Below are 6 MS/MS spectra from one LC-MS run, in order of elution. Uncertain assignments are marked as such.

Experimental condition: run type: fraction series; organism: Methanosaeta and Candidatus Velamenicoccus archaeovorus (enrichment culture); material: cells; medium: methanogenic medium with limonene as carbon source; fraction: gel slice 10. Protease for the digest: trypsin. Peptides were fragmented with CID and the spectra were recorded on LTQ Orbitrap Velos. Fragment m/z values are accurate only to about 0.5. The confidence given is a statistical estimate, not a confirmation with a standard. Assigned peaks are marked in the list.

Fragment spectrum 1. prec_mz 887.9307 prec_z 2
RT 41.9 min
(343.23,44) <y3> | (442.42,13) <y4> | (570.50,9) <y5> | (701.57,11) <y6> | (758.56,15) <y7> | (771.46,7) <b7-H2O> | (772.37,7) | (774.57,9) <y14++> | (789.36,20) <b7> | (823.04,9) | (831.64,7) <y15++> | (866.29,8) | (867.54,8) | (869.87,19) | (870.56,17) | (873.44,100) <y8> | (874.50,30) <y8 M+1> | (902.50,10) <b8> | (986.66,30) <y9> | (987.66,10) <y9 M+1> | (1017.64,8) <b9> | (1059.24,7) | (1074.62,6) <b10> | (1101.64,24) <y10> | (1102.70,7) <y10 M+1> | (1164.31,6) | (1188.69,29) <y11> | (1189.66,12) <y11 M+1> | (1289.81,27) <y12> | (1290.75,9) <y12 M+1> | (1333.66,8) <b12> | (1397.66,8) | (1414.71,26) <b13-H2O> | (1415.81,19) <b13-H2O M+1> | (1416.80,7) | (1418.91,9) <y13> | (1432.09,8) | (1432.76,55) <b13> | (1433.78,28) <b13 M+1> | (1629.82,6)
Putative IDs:
- INEETSDLN[+0.9840]GMQVPVK - very high

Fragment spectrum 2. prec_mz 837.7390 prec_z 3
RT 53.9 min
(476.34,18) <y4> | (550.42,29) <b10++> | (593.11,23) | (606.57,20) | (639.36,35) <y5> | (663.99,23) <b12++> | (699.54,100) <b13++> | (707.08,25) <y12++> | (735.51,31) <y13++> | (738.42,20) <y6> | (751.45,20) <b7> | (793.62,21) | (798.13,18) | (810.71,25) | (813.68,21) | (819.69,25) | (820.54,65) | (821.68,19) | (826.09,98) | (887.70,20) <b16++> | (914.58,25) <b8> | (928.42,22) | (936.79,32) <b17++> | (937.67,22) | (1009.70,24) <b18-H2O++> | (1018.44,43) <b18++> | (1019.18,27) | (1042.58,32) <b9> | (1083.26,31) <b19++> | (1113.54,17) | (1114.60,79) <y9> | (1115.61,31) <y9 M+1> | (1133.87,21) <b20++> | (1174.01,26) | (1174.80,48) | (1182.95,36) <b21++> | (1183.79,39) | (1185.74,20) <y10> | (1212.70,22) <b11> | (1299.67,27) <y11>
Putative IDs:
- HQLLGMAYQGLNANN[+0.9840]M[+15.9949]VYETVK - low
- HQLLGMAYQGLNAN[+0.9840]NM[+15.9949]VYETVK - low

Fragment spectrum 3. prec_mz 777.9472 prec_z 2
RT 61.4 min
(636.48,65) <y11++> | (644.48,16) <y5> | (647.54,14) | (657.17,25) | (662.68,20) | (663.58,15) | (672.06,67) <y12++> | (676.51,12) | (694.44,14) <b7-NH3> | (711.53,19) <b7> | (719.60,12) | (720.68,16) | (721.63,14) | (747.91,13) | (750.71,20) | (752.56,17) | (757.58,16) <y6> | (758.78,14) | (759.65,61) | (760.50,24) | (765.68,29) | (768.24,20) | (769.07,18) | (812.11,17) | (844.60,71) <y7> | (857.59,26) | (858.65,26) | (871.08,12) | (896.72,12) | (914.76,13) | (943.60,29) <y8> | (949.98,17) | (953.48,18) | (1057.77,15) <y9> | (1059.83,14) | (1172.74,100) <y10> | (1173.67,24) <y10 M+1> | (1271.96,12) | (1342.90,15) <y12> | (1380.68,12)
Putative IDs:
- VIAVN[+0.9840]NVSLQELVR - high

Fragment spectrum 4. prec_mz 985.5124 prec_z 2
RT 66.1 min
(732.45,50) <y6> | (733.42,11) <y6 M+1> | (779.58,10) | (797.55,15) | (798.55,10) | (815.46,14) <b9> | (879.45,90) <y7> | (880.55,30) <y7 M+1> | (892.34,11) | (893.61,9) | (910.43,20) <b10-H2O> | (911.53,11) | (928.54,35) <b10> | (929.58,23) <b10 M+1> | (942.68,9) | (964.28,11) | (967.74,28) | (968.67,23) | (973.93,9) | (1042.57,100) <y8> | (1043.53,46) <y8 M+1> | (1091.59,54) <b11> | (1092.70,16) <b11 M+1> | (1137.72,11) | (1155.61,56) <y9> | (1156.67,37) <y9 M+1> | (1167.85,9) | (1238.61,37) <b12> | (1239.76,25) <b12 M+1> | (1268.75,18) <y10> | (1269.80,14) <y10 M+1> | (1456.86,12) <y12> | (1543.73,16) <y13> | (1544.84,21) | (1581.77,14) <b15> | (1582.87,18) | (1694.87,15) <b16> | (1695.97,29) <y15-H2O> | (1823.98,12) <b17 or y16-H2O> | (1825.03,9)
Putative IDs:
- GAQAVSSTLLYFN[+0.9840]DIIEK - high

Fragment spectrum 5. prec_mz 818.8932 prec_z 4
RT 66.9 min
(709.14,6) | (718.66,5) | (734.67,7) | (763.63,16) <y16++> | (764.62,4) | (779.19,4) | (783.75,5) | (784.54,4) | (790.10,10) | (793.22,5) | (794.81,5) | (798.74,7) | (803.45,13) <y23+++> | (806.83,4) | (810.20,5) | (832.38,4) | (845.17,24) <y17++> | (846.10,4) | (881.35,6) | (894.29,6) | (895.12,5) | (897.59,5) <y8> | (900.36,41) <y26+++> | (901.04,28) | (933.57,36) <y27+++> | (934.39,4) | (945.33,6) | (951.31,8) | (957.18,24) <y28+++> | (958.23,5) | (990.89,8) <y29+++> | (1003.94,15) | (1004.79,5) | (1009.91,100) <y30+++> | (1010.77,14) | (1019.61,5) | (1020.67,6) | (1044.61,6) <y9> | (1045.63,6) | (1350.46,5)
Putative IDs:
- VM[+15.9949]GTAVGFSFFSHSIYGGGGPGVFN[+0.9840]GNHVVTR - moderate
- VM[+15.9949]GTAVGFSFFSHSIYGGGGPGVFNGN[+0.9840]HVVTR - very low

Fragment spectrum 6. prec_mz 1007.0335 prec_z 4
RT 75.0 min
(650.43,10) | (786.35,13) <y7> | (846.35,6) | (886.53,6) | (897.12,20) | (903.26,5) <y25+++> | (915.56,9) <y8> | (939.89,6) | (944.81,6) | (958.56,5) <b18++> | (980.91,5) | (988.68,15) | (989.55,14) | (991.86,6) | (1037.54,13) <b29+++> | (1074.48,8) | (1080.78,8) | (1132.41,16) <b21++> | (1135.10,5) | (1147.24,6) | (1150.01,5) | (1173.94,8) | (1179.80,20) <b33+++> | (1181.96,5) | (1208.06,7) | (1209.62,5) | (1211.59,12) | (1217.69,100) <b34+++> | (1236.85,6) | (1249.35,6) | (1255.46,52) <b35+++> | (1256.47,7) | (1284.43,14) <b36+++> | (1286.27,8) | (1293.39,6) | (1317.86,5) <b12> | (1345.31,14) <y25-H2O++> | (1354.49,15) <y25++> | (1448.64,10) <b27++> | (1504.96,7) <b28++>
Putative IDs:
- KGSITQFPILTMPGDDITHPIPDLSGYITEGQILISR picked at isotope +1 - high